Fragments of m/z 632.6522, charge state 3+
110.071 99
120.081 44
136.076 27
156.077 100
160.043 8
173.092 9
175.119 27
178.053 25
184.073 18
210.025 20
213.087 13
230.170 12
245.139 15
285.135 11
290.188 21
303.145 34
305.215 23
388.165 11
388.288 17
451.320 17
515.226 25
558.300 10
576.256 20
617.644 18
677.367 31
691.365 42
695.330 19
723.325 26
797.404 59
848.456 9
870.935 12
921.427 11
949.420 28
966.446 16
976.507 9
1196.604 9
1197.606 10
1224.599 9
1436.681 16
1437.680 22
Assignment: RTGC[Carbamidomethyl]TFPEK[TMTpro]PDFH
Assignment confidence: secure
PTMs: carbamidomethylation on C4 and a TMTpro tag on K9
Theoretical neutral mass: 1894.9321 Da
Precursor mass error: +1.4 ppm
Explained intensity: 59%
Cleavages seen: 6 of 12
Precursor neutral mass: 1894.935 Da
Assignments:
  156.08 y1+
  303.15 y2+
  515.23 y4+
  576.26 b5+
  723.33 b6+
  949.42 b8+
  691.37 b9++
  797.40 b11++
  870.94 b12++
  285.14 y2-H2O+
  695.33 a6+
  921.43 a8+
  213.09 int(PD)
  110.07 immonium H
  120.08 immonium F
  305.22 tag ion

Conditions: Species in the dataset: Acyrthosiphon pisum and Mus musculus. The sample: material: tissue membrane protein fraction (pooled TMT mix of six tissues); tmt channels: kidney, heart, brain, liver, brown adipose tissue, white adipose tissue (2 replicates each), tissue mixture; extract: SDC-ACE enriched de-palmitoylated peptides; method: TMTpro labelling, high pH RP fractionation, Orbitrap Exploris 480, HCD; fraction: high pH fraction 04. The sample was digested using trypsin. These are HCD spectra.